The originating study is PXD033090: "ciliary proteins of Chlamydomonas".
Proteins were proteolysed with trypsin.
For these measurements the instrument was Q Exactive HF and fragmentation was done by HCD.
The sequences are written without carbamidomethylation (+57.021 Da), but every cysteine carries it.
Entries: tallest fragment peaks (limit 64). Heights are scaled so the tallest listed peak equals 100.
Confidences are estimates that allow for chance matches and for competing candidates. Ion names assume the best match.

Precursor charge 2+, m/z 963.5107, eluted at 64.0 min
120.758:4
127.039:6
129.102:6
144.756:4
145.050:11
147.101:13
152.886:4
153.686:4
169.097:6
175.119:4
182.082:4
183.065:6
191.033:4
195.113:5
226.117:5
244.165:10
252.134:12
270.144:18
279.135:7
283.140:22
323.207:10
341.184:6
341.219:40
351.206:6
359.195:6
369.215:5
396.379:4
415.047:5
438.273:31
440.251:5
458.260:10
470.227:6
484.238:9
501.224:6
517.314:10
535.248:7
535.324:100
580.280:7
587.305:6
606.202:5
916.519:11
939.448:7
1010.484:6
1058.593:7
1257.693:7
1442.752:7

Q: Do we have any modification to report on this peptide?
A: None to report.

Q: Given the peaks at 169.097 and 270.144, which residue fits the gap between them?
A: The residue matching the gap of 101.047 is threonine (T), residue mass 101.048.

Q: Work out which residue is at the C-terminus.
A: That is lysine (K).

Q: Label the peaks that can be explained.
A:
129.102 → y1-H2O
169.097 → b2
195.113 → int. PP
226.117 → int. PAG
244.165 → y2
252.134 → b3-H2O
270.144 → b3
283.140 → int. PAGG
323.207 → y3-H2O
341.219 → y3
351.206 → b4-H2O
369.215 → b4
438.273 → y4
484.238 → b5
535.324 → y5
580.280 → b7-H2O
916.519 → y10
939.448 → b12
1010.484 → b13
1058.593 → y12
1257.693 → y15
1442.752 → y18

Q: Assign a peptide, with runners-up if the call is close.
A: PATVDGGAAGAAAPAGGVPPPPK [firm, 99%]